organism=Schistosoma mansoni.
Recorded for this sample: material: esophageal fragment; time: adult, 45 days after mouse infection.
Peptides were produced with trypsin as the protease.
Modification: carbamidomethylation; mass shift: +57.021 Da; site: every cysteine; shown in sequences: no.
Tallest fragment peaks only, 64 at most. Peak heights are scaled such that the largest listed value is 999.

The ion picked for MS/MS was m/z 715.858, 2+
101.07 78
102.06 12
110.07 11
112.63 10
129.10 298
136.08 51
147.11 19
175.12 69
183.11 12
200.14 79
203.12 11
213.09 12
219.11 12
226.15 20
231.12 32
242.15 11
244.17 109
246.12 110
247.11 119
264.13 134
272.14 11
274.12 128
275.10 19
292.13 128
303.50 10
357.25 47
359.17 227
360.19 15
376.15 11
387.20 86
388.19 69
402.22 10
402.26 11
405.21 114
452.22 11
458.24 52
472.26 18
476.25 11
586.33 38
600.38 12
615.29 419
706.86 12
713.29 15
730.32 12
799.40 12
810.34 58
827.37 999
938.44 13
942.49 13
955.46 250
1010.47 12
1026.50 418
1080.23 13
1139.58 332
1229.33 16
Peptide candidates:
- QYLAKPDYYNR: confident
Modified residues: none; Chemical formula: C66H95N17O19; Precursor neutral mass: 1429.701 Da
Annotated peaks:
175.12 y1
452.22 y3
615.29 y4
730.32 y5
827.37 y6
955.46 y7
1026.50 y8
1139.58 y9
292.13 b2
405.21 b3
476.25 b4
272.14 y2-17
713.29 y5-17
810.34 y6-17
938.44 y7-17
274.12 b2-18
275.10 b2-17
387.20 b3-18
388.19 b3-17
458.24 b4-18
586.33 b5-18
799.40 b7-17
101.07 a1
264.13 a2
706.86 precursor-18^2
200.14 int(AK)
213.09 int(PD)
226.15 int(KP)
376.15 int(PDY)
136.08 Imm-Y